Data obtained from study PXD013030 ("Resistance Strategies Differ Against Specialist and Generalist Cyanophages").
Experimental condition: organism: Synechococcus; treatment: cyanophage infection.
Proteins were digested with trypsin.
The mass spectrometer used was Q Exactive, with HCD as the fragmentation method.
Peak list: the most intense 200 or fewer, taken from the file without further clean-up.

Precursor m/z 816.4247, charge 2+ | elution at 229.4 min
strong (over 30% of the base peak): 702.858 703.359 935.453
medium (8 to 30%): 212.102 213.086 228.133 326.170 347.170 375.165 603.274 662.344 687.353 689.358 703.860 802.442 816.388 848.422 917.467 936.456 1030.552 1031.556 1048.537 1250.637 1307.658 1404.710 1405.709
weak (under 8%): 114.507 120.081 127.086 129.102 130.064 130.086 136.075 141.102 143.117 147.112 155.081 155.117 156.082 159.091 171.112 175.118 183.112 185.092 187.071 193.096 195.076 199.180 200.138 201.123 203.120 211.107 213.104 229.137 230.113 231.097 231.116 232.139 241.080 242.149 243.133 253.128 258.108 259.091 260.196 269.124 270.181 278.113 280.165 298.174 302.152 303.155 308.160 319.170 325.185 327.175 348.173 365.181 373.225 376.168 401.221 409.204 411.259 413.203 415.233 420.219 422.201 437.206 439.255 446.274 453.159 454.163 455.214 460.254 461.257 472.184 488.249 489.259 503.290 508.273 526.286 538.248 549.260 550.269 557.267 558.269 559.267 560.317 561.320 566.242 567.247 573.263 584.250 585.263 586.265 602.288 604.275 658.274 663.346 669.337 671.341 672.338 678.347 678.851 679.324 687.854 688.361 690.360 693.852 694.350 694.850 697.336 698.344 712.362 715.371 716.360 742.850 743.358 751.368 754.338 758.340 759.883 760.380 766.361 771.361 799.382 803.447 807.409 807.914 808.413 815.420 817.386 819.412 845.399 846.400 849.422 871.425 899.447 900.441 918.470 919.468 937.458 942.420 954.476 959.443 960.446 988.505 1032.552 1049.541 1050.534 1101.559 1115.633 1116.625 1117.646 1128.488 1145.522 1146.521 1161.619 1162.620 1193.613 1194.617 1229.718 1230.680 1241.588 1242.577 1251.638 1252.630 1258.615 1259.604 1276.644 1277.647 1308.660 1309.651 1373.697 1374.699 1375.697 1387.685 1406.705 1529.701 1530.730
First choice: LNPGGYLDIENWLK
Reliability: 0.99
Lower-ranked matches: none in contention
PTMs: none; Molecular formula: C76H114N18O22; Theoretical neutral mass: 1630.8355 Da; Intensity explained: 58%; Measured neutral mass: 1630.835 Da; Order not shown by the fragments: none
Labelled peaks: int(PG-CO) = 127.086, y1-H2O = 129.102, y1-NH3 = 130.086, immonium Y = 136.075, y1 = 147.112, int(PG) = 155.081, immonium W = 159.091, a2 = 200.138, b2-NH3 = 211.107, int(NP) = 212.102, int(NP) isotope = 213.104, b2 = 228.133, b2 isotope = 229.137, int(IE) = 243.133, y2 = 260.196, int(NPG) = 269.124, int(GGY) = 278.113, b3-NH3 = 308.160, b3 = 325.185, b4-NH3 = 365.181, int(PGGY) = 375.165, int(PGGY) isotope = 376.168, b5-NH3 = 422.201, y3 = 446.274, int(PGGYL) = 488.249, y4 = 560.317, y4 isotope = 561.320, b6-NH3 = 585.263, b6-NH3 isotope = 586.265, b6 = 602.288, int(PGGYLD) = 603.274, int(PGGYLD) isotope = 604.275, y5-H2O = 671.341, y5 = 689.358, y5 isotope = 690.360, y12-H2O²⁺ = 693.852, y12-NH3²⁺ = 694.350, y12-NH3²⁺ isotope = 694.850, b7-NH3 = 698.344, y12²⁺ = 702.858, y12²⁺ isotope = 703.359, y12²⁺ 2nd isotope = 703.860, b7 = 715.371, y13-NH3²⁺ = 751.368, y13²⁺ = 759.883, y13²⁺ isotope = 760.380, y6 = 802.442, y6 isotope = 803.447, p-H2O²⁺ = 807.409, p-NH3²⁺ = 807.914, p-NH3²⁺ isotope = 808.413, y7-NH3 = 900.441, y7 = 917.467, y7 isotope = 918.470, y7 2nd isotope = 919.468, y8 = 1030.552, y8 isotope = 1031.556, y8 2nd isotope = 1032.552, y9 = 1193.613, y9 isotope = 1194.617, y10 = 1250.637, y10 isotope = 1251.638, y10 2nd isotope = 1252.630, y11 = 1307.658, y11 isotope = 1308.660, y12-NH3 = 1387.685, y12 = 1404.710, y12 isotope = 1405.709, y12 2nd isotope = 1406.705